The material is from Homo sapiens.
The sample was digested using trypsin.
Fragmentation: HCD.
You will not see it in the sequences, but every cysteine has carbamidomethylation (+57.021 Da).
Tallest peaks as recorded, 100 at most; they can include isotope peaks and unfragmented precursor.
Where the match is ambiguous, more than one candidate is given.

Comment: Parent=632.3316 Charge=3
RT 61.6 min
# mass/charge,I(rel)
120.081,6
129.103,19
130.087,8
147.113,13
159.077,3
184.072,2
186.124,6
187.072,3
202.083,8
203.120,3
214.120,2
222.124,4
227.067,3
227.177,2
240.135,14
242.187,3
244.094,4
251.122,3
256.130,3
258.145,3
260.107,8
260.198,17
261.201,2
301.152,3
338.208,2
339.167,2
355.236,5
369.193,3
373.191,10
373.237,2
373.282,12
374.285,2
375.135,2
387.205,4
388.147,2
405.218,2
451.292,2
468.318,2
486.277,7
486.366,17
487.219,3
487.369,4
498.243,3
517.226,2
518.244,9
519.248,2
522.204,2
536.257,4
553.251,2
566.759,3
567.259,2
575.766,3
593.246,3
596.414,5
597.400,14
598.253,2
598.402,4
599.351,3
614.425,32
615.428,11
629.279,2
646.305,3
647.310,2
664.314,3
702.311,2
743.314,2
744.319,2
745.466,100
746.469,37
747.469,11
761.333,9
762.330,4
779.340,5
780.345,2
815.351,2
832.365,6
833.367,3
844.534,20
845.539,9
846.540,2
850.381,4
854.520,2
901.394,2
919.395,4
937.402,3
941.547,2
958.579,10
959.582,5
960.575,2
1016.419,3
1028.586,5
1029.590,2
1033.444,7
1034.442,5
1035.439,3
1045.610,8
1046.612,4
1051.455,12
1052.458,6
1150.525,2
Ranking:
- EKFMQDASNVMQLLLK: 0.99
Elemental formula: C83H139N21O25S2
Calculated monoisotopic mass: 1893.9692 Da
Precursor error: +2.0 ppm
Matched intensity: 90%
From protein: Ran-binding protein 6 (RANBP6, O60518)
Position in protein: 579-594
Neutral mass: 1893.973 Da
Annotated peaks: 120.081 [immonium F]; 129.103 [y1-H2O+]; 130.087 [y1-NH3+]; 147.113 [y1+]; 159.077 [int(AS)]; 184.072 [int(SN-H2O)]; 186.124 [int(NV-CO)]; 187.072 [int(DA)]; 202.083 [int(SN)]; 214.120 [int(NV)]; 227.177 [int(LL)]; 240.135 [b2-H2O+]; 242.187 [y2-H2O+]; 244.094 [int(QD)]; 258.145 [b2+]; 260.107 [int(MQ)]; 260.198 [y2+]; 261.201 [y2+ 13C]; 301.152 [int(SNV)]; 355.236 [int(QLL)]; 373.191 [int(MQL)]; 373.237 [y6++]; 373.282 [y3+]; 374.285 [y3+ 13C]; 375.135 [int(MQD)]; 387.205 [b3-H2O+]; 388.147 [int(DASN)]; 405.218 [b3+]; 468.318 [int(QLLL)]; 486.277 [int(MQLL)]; 486.366 [y4+]; 487.369 [y4+ 13C]; 517.226 [b9-H2O++]; 518.244 [b4-H2O+]; 519.248 [b4-H2O+ 13C]; 522.204 [int(FMQD)]; 536.257 [b4+]; 566.759 [b10-H2O++]; 567.259 [b10-H2O++ 13C]; 575.766 [b10++]; 597.400 [y5-NH3+]; 598.402 [y5-NH3+ 13C]; 614.425 [y5+]; 615.428 [y5+ 13C]; 646.305 [b5-H2O+]; 647.310 [b5-H2O+ 13C]; 664.314 [b5+]; 745.466 [y6+]; 746.469 [y6+ 13C]; 747.469 [y6+ 13C2]; 761.333 [b6-H2O+]; 762.330 [b6-H2O+ 13C]; 779.340 [b6+]; 780.345 [b6+ 13C]; 832.365 [b7-H2O+]; 833.367 [b7-H2O+ 13C]; 844.534 [y7+]; 845.539 [y7+ 13C]; 846.540 [y7+ 13C2]; 850.381 [b7+]; 919.395 [b8-H2O+]; 937.402 [b8+]; 941.547 [y8-NH3+]; 958.579 [y8+]; 959.582 [y8+ 13C]; 1028.586 [y9-NH3+]; 1029.590 [y9-NH3+ 13C]; 1033.444 [b9-H2O+]; 1034.442 [b9-H2O+ 13C]; 1035.439 [b9-H2O+ 13C2]; 1045.610 [y9+]; 1046.612 [y9+ 13C]; 1051.455 [b9+]; 1052.458 [b9+ 13C]; 1150.525 [b10+]